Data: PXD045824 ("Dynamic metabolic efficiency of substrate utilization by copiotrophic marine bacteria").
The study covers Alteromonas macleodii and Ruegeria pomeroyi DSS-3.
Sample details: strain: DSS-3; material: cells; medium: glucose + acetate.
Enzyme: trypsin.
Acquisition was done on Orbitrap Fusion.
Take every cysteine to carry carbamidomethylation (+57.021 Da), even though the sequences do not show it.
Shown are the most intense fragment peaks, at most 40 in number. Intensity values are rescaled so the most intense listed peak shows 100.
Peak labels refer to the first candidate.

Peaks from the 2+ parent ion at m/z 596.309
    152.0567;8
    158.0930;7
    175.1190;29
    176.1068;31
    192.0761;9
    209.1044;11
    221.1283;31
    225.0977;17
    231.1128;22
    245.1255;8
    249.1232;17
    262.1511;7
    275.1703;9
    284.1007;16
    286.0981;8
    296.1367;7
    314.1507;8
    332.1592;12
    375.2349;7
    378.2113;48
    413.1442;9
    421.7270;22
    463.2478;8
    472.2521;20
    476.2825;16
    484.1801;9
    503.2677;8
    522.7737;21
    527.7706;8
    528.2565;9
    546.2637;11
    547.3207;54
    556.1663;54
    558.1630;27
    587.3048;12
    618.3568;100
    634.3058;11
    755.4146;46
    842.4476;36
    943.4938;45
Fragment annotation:
158.0930 → y1-NH3
175.1190 → y1
209.1044 → int HA
221.1283 → a2
225.0977 → int SH
231.1128 → b2-H2O
245.1255 → y2-NH3
249.1232 → b2
262.1511 → y2
296.1367 → int SHA
314.1507 → b6-H2O++
332.1592 → b3-H2O
375.2349 → y3
378.2113 → y7++
421.7270 → y8++
463.2478 → y9-H2O++
472.2521 → y9++
476.2825 → y4
522.7737 → y10++
547.3207 → y5
587.3048 → prec-H2O++
618.3568 → y6
755.4146 → y7
842.4476 → y8
943.4938 → y9
Candidate sequences: {"FTTSHAATLSR": 0.99}
Molecular formula: C51H82N16O17
Intensity explained: 73%
Observed mass: 1190.603 Da
Stretches of unproven order: none